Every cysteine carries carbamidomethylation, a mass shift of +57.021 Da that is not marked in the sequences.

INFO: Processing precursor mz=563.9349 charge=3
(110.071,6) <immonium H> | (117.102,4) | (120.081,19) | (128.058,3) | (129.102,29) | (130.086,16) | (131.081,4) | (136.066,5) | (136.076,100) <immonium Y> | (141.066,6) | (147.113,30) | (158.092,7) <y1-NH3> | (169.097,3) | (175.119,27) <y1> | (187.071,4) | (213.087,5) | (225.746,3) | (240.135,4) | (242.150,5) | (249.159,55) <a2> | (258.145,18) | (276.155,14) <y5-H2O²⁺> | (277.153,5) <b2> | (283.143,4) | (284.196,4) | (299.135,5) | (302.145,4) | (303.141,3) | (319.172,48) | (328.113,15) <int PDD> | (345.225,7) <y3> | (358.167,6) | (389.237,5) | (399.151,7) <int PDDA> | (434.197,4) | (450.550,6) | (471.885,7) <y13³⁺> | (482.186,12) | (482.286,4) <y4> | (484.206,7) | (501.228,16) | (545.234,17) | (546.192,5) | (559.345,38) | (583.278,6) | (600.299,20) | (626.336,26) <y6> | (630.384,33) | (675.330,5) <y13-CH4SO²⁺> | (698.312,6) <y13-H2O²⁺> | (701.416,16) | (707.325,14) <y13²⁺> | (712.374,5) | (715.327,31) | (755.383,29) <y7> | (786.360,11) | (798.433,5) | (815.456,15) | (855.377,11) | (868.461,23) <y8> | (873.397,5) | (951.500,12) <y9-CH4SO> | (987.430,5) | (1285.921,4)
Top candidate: YIPDDAM[Oxidation]IEGSHGLR 99%
PTMs: oxidation on M7 | Theoretical neutral mass: 1688.7828 Da | Precursor error: +0.0 ppm | Matched intensity: 42% | From protein: Beta-fructofuranosidase (A0A3Q7IMP2) | Position in protein: 289-303 | Residues the ladder does not order: Y1-I2, P3-M7, G10-S11, G13-L14

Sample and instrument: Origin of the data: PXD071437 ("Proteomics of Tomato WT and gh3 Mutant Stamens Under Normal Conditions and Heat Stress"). Sample origin: Solanum lycopersicum. Sample conditions: strain: Micro-Tom; material: stamens from 10 mm floral buds. The digest was prepared with trypsin. Instrument | Q Exactive.